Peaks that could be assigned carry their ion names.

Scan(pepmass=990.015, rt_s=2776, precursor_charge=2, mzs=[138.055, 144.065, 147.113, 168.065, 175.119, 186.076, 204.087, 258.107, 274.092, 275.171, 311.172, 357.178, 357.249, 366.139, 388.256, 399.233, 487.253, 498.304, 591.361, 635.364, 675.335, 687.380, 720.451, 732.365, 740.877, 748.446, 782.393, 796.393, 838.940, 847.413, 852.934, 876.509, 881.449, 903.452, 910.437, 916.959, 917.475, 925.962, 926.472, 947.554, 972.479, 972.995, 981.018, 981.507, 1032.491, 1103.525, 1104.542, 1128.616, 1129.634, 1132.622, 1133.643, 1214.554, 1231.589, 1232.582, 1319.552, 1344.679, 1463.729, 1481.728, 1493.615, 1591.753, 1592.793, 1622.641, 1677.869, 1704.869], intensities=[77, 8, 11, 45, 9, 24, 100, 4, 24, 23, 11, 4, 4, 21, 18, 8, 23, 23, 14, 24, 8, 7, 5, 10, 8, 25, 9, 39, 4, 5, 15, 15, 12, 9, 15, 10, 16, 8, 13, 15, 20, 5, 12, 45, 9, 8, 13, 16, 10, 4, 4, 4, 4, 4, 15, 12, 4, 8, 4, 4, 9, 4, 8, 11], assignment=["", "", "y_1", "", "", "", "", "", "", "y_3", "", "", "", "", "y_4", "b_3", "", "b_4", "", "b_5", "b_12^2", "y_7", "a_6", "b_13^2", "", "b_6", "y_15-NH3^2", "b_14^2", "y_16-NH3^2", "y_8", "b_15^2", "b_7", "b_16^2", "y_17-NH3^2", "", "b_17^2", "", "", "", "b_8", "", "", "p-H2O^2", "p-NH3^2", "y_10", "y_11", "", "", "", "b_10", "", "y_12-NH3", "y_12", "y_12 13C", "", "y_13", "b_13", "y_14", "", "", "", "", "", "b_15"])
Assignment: REIVHIQAGQC[Carbamidomethyl]GNQIGAK
Est. probability: 50%
Could also be: REIVHLQAGQC[Carbamidomethyl]GNQIGAK, probability 50%
Leucine and isoleucine cannot be told apart here.
Measured neutral mass: 1978.015 Da

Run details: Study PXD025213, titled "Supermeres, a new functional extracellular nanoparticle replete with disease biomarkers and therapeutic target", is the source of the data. The sample was sourced from Homo sapiens. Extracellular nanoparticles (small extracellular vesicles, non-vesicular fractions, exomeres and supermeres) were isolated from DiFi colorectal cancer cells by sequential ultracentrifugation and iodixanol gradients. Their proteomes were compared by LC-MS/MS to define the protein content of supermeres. Digestion protease: trypsin. The fragmentation method was HCD, and the measurements were made on Q Exactive Plus.